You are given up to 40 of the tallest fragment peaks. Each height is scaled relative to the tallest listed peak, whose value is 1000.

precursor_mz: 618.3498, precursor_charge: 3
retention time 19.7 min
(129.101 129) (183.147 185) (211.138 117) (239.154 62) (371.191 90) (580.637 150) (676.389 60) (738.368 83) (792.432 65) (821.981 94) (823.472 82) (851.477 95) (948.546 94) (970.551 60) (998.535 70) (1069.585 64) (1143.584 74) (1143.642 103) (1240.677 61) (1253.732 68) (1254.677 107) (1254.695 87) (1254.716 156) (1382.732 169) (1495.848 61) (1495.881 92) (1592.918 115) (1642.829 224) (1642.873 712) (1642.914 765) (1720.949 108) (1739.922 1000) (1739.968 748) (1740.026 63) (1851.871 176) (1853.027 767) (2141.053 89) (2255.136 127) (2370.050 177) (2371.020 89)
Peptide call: IPPDQQRLIFAGKQLE
Match probability: 90%
Chemical formula: C84H137N23O24
Precursor mass error: +3.7 ppm
Explained intensity: 42%
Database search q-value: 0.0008
Observed mass: 1852.028 Da
What each peak is: 792.432 = y7, 1642.873 = y14, 821.981 = y14++, 1739.922 = y15, 211.138 = b2, 948.546 = b8, 1592.918 = b14, 371.191 = y3-H2O, 183.147 = a2, 1853.027 = prec

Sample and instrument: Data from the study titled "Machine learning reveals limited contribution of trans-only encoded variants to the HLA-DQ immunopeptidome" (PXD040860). Derived from Homo sapiens. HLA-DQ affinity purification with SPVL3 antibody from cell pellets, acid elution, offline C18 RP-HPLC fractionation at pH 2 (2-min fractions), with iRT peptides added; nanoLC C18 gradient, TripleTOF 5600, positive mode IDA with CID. Conditions of this sample: run type: fraction series; strain: IHW09031; material: HLA-homozygous B lymphoblastoid cells; medium: RPMI with 15% fetal bovine serum and sodium pyruvate; extract: HLA-DQ-bound peptides (SPVL3 antibody affinity eluate); fraction: RP-HPLC fraction 21. The samples were not digested with a protease. Spectrometer: TripleTOF 5600.